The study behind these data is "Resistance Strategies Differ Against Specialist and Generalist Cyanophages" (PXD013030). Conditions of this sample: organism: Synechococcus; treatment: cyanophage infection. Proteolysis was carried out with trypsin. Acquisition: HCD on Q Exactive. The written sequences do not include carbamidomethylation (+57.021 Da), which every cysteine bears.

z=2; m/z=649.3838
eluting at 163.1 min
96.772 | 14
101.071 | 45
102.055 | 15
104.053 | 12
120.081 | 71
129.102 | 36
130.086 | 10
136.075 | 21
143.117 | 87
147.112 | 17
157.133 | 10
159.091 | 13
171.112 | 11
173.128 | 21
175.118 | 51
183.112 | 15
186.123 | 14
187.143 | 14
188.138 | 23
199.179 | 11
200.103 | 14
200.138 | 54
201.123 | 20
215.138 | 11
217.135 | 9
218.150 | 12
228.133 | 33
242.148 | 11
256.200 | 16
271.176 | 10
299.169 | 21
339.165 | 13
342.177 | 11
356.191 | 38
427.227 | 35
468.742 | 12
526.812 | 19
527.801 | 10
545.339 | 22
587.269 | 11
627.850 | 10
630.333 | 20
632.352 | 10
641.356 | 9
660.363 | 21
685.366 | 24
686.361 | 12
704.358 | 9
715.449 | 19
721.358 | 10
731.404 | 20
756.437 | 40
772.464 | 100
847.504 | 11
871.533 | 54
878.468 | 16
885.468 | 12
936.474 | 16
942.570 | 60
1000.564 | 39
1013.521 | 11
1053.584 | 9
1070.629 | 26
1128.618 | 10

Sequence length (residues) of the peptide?
Length: 13 residues.

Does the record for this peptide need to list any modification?
No, nothing to report.

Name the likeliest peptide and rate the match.
NLQAVGGLSLVAR (prob. 0.99)

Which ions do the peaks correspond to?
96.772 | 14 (none)
101.071 | 45 (imm. Q)
102.055 | 15 (none)
104.053 | 12 (none)
120.081 | 71 (none)
129.102 | 36 (none)
130.086 | 10 (none)
136.075 | 21 (none)
143.117 | 87 (none)
147.112 | 17 (none)
157.133 | 10 (none)
159.091 | 13 (none)
171.112 | 11 (none)
173.128 | 21 (none)
175.118 | 51 (y1)
183.112 | 15 (none)
186.123 | 14 (none)
187.143 | 14 (none)
188.138 | 23 (none)
199.179 | 11 (none)
200.103 | 14 (none)
200.138 | 54 (a2)
201.123 | 20 (none)
215.138 | 11 (none)
217.135 | 9 (none)
218.150 | 12 (none)
228.133 | 33 (b2)
242.148 | 11 (none)
256.200 | 16 (none)
271.176 | 10 (none)
299.169 | 21 (internal-QAV)
339.165 | 13 (b3-NH3)
342.177 | 11 (none)
356.191 | 38 (b3)
427.227 | 35 (b4)
468.742 | 12 (none)
526.812 | 19 (y11-H2O(2+))
527.801 | 10 (none)
545.339 | 22 (y5)
587.269 | 11 (none)
627.850 | 10 (none)
630.333 | 20 (none)
632.352 | 10 (none)
641.356 | 9 (none)
660.363 | 21 (none)
685.366 | 24 (none)
686.361 | 12 (none)
704.358 | 9 (none)
715.449 | 19 (y7)
721.358 | 10 (none)
731.404 | 20 (none)
756.437 | 40 (none)
772.464 | 100 (y8)
847.504 | 11 (none)
871.533 | 54 (y9)
878.468 | 16 (none)
885.468 | 12 (none)
936.474 | 16 (none)
942.570 | 60 (y10)
1000.564 | 39 (none)
1013.521 | 11 (none)
1053.584 | 9 (none)
1070.629 | 26 (y11)
1128.618 | 10 (none)

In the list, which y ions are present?
y1, y5, y7, y8, y9, y10 and y11.

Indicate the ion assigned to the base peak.
m/z 772.464 is labelled y8, which refers to the last 8 residues (GGLSLVAR), charge 1+.